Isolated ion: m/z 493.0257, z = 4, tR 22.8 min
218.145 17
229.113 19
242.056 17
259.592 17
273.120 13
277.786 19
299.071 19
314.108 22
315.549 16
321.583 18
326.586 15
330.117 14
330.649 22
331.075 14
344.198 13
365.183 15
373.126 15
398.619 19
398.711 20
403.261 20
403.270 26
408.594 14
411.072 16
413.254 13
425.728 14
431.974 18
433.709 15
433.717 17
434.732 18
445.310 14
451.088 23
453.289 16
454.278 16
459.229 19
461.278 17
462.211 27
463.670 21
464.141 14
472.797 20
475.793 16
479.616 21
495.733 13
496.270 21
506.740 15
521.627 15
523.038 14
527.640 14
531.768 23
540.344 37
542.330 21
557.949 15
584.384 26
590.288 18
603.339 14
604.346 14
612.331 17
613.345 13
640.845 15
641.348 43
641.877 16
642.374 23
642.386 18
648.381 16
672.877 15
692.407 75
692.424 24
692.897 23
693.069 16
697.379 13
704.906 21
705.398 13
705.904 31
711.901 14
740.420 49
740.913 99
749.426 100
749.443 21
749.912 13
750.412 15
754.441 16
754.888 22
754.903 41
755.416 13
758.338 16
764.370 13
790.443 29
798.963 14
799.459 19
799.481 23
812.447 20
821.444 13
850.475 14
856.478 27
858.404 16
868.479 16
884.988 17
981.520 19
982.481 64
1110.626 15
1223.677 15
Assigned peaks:
403.27,y4
641.88,y12^2
642.37,y12^2 M+1
692.41,y13^2
740.42,y14-H2O^2
740.91,y14-NH3^2
749.43,y14^2
790.44,y15-NH3^2
798.96,y15^2
799.46,y15^2 M+1
856.48,y16^2
884.99,y17^2
Matches:
  TVGDVNTDRPGLLDLKGKA | 90%
Modified residues: none
Calculated mass: 1968.0640 Da
Source protein: Acyl-CoA-binding protein (Dbi, P31786)
Order not fixed by the main ion series: T1-V2, D8-L15, K16-A19

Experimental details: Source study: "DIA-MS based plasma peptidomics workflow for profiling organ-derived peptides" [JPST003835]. Sample from Mus musculus. Experimental condition: material: plasma; extract: endogenous peptide extract. The peptides were measured without protease digestion. Note that the instrument was timsTOF HT.